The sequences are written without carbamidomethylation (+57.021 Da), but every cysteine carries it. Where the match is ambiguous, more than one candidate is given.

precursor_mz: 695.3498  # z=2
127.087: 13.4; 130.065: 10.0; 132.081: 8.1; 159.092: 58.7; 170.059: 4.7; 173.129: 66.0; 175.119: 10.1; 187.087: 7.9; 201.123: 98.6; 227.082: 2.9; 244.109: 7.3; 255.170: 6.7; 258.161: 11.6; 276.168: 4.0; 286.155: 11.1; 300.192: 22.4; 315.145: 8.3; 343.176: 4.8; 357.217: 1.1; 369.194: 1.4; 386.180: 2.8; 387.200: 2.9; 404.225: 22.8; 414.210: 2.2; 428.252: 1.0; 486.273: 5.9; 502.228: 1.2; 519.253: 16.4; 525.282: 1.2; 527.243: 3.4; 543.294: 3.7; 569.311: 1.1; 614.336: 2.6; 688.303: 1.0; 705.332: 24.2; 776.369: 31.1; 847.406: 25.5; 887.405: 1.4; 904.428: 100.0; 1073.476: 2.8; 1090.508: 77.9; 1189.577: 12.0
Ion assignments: 175.12 -> y1 +R, 276.17 -> y2 +T, 404.23 -> y3 +Q, 519.25 -> y4 +D, 705.33 -> y5 +W, 776.37 -> y6 +A, 847.41 -> y7 +A, 904.43 -> y8 +G, 1090.51 -> y9 +W, 1189.58 -> y10 +V, 201.12 -> b2 +SL, 300.19 -> b3 +V, 486.27 -> b4 +W, 543.29 -> b5 +G, 614.34 -> b6 +A, 387.20 -> y3-NH3, 502.23 -> y4-NH3, 688.30 -> y5-NH3, 887.41 -> y8-NH3, 1073.48 -> y9-NH3, 525.28 -> b5-H2O, 173.13 -> a2, 244.11 -> int. WG, 258.16 -> int. VW-CO, 286.16 -> int. VW, 315.15 -> int. WGA, 343.18 -> int. VWG, 386.18 -> int. WGAA, 159.09 -> Imm-W
Matches:
1. SLVWGAAWDQTR	very high
Molecular formula: C63H92N18O18; Calculated monoisotopic mass: 1388.6837 Da; Error: +1.0 ppm; Bonds covered: 10 of 11; Observed mass: 1388.685 Da; Order taken from the database: S1-L2

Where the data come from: The analysed material came from Microbacterium sp. Conditions of this sample: strain: HG3. The proteins had been digested by trypsin. MS used: Q Exactive HF.